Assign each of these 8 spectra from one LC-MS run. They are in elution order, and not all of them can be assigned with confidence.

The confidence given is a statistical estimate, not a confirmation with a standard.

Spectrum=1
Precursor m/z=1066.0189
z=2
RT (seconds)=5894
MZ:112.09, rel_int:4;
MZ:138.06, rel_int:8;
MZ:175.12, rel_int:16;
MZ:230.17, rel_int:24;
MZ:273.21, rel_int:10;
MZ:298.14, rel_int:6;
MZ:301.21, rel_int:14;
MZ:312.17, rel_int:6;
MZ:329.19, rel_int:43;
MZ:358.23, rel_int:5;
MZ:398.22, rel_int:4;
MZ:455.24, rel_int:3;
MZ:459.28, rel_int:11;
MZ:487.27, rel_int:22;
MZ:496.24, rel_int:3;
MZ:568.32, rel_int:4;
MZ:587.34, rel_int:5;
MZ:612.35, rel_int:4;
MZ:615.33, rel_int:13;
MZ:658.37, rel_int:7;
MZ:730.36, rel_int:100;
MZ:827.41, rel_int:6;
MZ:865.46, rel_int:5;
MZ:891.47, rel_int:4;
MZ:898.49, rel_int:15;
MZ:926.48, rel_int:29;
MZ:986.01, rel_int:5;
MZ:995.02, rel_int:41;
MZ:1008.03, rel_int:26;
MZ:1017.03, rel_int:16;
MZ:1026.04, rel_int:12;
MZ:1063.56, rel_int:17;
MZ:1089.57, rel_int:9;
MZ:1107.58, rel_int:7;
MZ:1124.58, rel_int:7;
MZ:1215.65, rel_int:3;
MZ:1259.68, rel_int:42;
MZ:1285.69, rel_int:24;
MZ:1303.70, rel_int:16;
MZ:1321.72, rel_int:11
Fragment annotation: [(175.12, "y1+"), (329.19, "y3+"), (301.21, "b1+"), (358.23, "b2+"), (487.27, "b3+"), (615.33, "b4+"), (730.36, "b5+"), (827.41, "b6+"), (926.48, "b7+"), (1124.58, "b9+"), (312.17, "y3-NH3+"), (398.22, "y4-H3PO4+"), (612.35, "y6-H3PO4+"), (1107.58, "y11-H3PO4+"), (1303.70, "y13-H3PO4+"), (273.21, "a1+"), (459.28, "a3+"), (587.34, "a4+"), (898.49, "a7+"), (1017.03, "precursor-H3PO4++"), (298.14, "internal-PAE"), (496.24, "internal-PTPAE"), (112.09, "R-NH3 immonium"), (230.17, "whole tag")]
Plausible peptides:
- (tmt)-AGEQDPVPTPAELTS(ph)PGR (98%)

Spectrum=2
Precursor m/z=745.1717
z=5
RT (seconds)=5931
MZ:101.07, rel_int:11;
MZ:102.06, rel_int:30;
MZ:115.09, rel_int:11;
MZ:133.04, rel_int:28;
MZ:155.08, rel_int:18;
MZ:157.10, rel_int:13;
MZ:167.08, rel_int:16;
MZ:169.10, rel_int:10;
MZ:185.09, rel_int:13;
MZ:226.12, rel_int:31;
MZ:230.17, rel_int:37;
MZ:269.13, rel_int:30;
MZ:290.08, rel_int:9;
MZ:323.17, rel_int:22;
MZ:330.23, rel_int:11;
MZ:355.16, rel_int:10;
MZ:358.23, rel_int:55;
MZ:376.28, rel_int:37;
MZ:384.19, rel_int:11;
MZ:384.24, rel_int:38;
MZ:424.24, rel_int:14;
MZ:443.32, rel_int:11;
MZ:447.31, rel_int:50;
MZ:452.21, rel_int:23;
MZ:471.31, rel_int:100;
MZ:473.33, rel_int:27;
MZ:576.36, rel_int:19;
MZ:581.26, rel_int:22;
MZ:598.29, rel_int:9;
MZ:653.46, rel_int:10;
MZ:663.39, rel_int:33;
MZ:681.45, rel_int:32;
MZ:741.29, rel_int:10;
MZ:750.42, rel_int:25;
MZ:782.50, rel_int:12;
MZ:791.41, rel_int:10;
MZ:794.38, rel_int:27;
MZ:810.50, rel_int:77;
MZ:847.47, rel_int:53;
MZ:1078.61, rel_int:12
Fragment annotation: [(376.28, "y1+"), (447.31, "y2+"), (576.36, "y3+"), (663.39, "y4+"), (750.42, "y5+"), (847.47, "y6+"), (424.24, "y6++"), (794.38, "y12++"), (358.23, "b1+"), (471.31, "b2+"), (681.45, "b4+"), (810.50, "b5+"), (1078.61, "b8+"), (330.23, "a1+"), (443.32, "a2+"), (653.46, "a4+"), (782.50, "a5+"), (155.08, "internal-PG"), (157.10, "internal-PS-CO"), (167.08, "internal-PS-H2O"), (169.10, "internal-PA"), (185.09, "internal-PS"), (226.12, "internal-PQ"), (269.13, "internal-PGN"), (290.08, "internal-EC(cam)"), (323.17, "internal-PQP"), (355.16, "internal-PQE"), (384.19, "internal-PTGQ"), (452.21, "internal-PPQE"), (581.26, "internal-PPQEE"), (741.29, "internal-PPQEEC(cam)"), (101.07, "Q immonium"), (102.06, "E immonium"), (133.04, "C(cam) immonium"), (230.17, "whole tag")]
Plausible peptides:
- (tmt)-QLPLEPGNPTGQIS(ph)PQPAPPQEEC(cam)PSSEAK(tmt) (75%)
- (tmt)-QLPLEPGNPT(ph)GQISPQPAPPQEEC(cam)PSSEAK(tmt) (15%)
Localization is not certain.

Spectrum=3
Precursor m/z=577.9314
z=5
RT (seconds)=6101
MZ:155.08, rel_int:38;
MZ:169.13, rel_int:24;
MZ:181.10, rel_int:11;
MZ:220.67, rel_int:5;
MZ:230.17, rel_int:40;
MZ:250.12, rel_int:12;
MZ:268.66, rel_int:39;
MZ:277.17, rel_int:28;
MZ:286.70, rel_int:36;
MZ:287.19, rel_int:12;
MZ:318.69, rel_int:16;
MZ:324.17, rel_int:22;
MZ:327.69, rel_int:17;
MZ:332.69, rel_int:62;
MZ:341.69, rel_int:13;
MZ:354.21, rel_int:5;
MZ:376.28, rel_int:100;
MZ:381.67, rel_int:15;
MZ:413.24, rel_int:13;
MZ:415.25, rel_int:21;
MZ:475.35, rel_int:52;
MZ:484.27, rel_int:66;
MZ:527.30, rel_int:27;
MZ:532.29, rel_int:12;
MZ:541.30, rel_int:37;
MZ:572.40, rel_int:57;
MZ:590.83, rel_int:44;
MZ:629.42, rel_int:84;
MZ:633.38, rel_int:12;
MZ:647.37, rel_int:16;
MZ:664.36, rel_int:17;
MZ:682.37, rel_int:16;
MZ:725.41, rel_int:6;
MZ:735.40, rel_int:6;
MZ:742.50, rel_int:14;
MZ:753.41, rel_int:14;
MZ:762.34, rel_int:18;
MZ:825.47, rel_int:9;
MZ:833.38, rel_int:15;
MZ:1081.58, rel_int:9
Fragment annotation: [(376.28, "y1+"), (475.35, "y2+"), (572.40, "y3+"), (286.70, "y3++"), (629.42, "y4+"), (742.50, "y5+"), (287.19, "b1+"), (415.25, "b2+"), (484.27, "b3-H3PO4+"), (682.37, "b5-H3PO4+"), (762.34, "b5-H2O+"), (753.41, "b6-H3PO4+"), (833.38, "b6-H2O+"), (155.08, "internal-PG"), (825.47, "internal-PGPTK(tmt)D"), (230.17, "whole tag")]
Plausible peptides:
- (tmt)-GQS(ph)PTAPGPTK(tmt)DQGAVLLGPVK(tmt) (90%)

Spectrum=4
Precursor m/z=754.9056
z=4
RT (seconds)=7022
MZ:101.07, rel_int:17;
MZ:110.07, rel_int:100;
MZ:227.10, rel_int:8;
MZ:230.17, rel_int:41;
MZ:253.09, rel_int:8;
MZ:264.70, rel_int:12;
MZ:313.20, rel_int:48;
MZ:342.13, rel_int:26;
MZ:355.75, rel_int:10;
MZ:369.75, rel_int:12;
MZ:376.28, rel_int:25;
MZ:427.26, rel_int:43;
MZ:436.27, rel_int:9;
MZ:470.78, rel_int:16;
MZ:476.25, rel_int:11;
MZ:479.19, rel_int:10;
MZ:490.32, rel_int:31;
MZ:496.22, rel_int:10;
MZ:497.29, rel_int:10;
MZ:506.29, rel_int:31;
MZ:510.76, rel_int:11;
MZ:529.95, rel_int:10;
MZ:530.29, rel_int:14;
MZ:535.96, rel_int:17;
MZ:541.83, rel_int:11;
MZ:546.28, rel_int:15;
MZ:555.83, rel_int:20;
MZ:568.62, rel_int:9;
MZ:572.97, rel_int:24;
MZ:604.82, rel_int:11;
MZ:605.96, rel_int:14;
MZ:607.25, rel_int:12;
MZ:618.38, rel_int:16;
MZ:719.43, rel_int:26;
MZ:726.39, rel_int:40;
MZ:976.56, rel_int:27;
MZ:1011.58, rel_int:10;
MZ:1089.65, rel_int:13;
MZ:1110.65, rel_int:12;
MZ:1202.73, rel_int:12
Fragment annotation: [(376.28, "y1+"), (490.32, "y2+"), (618.38, "y3+"), (719.43, "y4+"), (976.56, "y7+"), (1089.65, "y8+"), (1202.73, "y9+"), (476.25, "b6++"), (604.82, "b9++"), (313.20, "b4-H3PO4++"), (369.75, "b5-H3PO4++"), (427.26, "b6-H3PO4++"), (470.78, "b7-H3PO4++"), (510.76, "b7-H2O++"), (1011.58, "b8-H3PO4+"), (506.29, "b8-H3PO4++"), (546.28, "b8-H2O++"), (1110.65, "b9-H3PO4+"), (555.83, "b9-H3PO4++"), (726.39, "b12-H3PO4++"), (227.10, "internal-PE"), (253.09, "internal-DH"), (342.13, "internal-PED"), (479.19, "internal-PEDH"), (607.25, "internal-PEDHQ"), (101.07, "Q immonium"), (110.07, "H immonium"), (230.17, "whole tag")]
Plausible peptides:
- (tmt)-RGLS(ph)LDSAVPEDHQLLGSLTQNK(tmt) (99%)

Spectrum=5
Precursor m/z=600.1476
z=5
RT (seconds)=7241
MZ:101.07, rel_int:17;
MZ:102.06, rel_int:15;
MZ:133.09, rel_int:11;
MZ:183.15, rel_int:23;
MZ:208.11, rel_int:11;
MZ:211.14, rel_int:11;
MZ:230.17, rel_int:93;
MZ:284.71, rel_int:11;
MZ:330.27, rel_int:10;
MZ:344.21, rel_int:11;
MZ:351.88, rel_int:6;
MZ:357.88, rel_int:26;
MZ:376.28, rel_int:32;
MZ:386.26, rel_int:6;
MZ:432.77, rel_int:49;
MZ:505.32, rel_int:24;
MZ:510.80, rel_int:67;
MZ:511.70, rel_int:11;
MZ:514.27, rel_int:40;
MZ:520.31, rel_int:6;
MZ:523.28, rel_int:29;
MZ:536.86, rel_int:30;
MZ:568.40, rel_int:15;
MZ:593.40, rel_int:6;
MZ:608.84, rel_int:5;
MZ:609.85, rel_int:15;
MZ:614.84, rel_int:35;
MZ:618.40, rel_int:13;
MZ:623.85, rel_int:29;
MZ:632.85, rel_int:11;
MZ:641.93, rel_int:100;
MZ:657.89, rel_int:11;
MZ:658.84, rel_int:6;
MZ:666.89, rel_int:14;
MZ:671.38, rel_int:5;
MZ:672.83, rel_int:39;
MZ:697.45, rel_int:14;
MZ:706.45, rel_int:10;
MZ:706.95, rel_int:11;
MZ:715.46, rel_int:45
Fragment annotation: [(376.28, "y1+"), (505.32, "y2+"), (618.40, "y3+"), (715.46, "y4+"), (536.86, "y5++"), (593.40, "y6++"), (641.93, "y7++"), (706.45, "y8++"), (344.21, "b1+"), (432.77, "b3++"), (672.83, "b7++"), (697.45, "y4-H2O+"), (510.80, "b5-H3PO4++"), (623.85, "b7-H3PO4++"), (183.15, "internal-PI-CO"), (211.14, "internal-PI"), (568.40, "internal-PIK(tmt)"), (101.07, "Q immonium"), (102.06, "E immonium"), (230.17, "whole tag"), (706.95, "y8++ isotope")]
Plausible peptides:
- (tmt)-NYK(tmt)SS(ph)PEIQEPIK(tmt)PLEK(tmt) (90%)
- (tmt)-NYK(tmt)S(ph)SPEIQEPIK(tmt)PLEK(tmt) (5%)
Localization is not certain.

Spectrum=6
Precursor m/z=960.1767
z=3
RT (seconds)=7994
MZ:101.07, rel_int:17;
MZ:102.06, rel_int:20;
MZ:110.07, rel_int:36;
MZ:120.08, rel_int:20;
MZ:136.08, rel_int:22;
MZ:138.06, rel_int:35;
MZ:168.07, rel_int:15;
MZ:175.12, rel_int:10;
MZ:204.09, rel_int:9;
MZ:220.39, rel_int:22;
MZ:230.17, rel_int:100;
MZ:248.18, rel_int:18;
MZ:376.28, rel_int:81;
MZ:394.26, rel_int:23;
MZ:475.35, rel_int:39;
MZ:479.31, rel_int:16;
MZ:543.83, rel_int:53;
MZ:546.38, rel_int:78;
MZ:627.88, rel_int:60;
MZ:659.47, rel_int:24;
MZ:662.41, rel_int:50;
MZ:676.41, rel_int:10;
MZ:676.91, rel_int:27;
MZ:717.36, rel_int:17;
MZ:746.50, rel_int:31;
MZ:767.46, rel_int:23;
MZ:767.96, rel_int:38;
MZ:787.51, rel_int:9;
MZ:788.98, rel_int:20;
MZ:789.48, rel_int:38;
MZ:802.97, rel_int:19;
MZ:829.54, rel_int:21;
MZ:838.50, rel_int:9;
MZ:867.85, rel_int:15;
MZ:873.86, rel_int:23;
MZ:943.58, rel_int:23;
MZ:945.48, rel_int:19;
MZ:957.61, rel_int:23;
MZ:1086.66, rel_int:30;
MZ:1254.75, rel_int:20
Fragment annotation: [(376.28, "y1+"), (475.35, "y2+"), (546.38, "y3+"), (659.47, "y4+"), (746.50, "y5+"), (787.51, "b3+"), (394.26, "b3++"), (957.61, "b5+"), (479.31, "b5++"), (1086.66, "b6+"), (543.83, "b6++"), (829.54, "y6-CH4SO+"), (943.58, "y7-CH4SO+"), (1254.75, "b8-H3PO4+"), (627.88, "b8-H3PO4++"), (676.41, "b9-H3PO4++"), (102.06, "E immonium"), (230.17, "whole tag")]
Plausible peptides:
- (tmt)-AK(tmt)EVAEVS(ph)PLS(ph)AANM(ox)SIAVK(tmt) (95%)

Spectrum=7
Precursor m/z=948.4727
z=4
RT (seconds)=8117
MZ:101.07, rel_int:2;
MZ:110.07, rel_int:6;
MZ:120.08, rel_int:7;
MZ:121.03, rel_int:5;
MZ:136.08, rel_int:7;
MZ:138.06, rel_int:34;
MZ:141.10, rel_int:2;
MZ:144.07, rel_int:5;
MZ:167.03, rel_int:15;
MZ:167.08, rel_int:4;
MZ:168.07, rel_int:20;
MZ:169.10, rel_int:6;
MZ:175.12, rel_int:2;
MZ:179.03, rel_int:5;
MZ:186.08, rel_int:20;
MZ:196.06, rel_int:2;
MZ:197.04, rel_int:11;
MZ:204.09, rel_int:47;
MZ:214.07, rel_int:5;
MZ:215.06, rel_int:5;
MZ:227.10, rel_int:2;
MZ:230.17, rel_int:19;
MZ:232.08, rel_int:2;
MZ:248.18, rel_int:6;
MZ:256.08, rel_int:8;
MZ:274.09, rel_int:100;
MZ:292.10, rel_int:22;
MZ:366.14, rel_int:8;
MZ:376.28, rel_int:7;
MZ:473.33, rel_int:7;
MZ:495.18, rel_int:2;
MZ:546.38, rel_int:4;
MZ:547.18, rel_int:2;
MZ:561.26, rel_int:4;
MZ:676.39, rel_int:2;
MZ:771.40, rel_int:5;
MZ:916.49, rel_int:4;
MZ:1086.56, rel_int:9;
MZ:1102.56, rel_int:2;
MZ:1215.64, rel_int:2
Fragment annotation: [(175.12, "y1+"), (561.26, "y5+"), (771.40, "y7+"), (1086.56, "y10+"), (916.49, "b7+"), (1102.56, "b9+"), (1215.64, "b10+"), (101.07, "Q immonium"), (120.08, "F immonium"), (230.17, "whole tag")]
Plausible peptides:
- (tmt)-LNTDATAEGLNTVAPVS(ph)PSQSLASAPAFPIPDSSR (25%)
- (tmt)-LNTDATAEGLNTVAPVSPSQSLAS(ph)APAFPIPDSSR (15%)
- (tmt)-LNTDATAEGLNTVAPVSPSQS(ph)LASAPAFPIPDSSR (5%)
- (tmt)-LNTDATAEGLNTVAPVSPS(ph)QSLASAPAFPIPDSSR (5%)
Localization is not certain.

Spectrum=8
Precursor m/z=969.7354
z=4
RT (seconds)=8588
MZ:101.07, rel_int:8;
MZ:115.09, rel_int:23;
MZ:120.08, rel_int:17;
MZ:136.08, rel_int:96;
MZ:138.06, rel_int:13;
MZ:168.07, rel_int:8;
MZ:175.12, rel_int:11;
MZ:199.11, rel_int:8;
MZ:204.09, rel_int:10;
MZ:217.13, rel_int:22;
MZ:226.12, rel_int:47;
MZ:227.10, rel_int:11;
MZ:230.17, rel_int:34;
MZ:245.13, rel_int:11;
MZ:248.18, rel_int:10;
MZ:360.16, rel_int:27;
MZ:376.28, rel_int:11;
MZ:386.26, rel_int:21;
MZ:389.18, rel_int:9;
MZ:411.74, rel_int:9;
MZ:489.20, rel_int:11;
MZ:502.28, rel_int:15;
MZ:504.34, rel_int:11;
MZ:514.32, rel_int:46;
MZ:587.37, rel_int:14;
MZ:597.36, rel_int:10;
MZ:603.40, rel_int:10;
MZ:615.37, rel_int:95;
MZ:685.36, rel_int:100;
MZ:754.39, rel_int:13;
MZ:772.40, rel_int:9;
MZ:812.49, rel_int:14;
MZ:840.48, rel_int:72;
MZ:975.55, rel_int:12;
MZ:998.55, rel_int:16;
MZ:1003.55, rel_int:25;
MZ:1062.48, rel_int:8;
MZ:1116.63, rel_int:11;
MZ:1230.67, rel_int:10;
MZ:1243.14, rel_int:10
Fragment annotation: [(175.12, "y1+"), (685.36, "y6+"), (386.26, "b2+"), (514.32, "b3+"), (615.37, "b4+"), (840.48, "b6+"), (1003.55, "b7+"), (1116.63, "b8+"), (1230.67, "b9+"), (754.39, "y7-H3PO4+"), (597.36, "b4-H2O+"), (587.37, "a4+"), (812.49, "a6+"), (975.55, "a7+"), (199.11, "internal-TP"), (217.13, "internal-PF-CO"), (226.12, "internal-PQ"), (227.10, "internal-EP"), (245.13, "internal-PF"), (360.16, "internal-PFD"), (389.18, "internal-PQY"), (489.20, "internal-PFDE"), (101.07, "Q immonium"), (120.08, "F immonium"), (136.08, "Y immonium"), (230.17, "whole tag")]
Plausible peptides:
- (tmt)-GVQTPQYLNPFDEPETFVM(ox)IK(tmt)DS(ph)PPQSTR (80%)
- (tmt)-GVQTPQYLNPFDEPET(ph)FVM(ox)IK(tmt)DSPPQSTR (10%)
Localization is not certain.

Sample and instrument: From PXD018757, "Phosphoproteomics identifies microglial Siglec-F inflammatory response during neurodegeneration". The sample was prepared from Mus musculus. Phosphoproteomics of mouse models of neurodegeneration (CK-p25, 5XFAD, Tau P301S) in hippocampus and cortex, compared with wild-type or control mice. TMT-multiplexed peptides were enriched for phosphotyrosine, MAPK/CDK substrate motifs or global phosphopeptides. Conditions of this sample: method: TMT labelled, phosphopeptide enrichment, LC-MS/MS. The digest was prepared with trypsin. Fragmentation = HCD.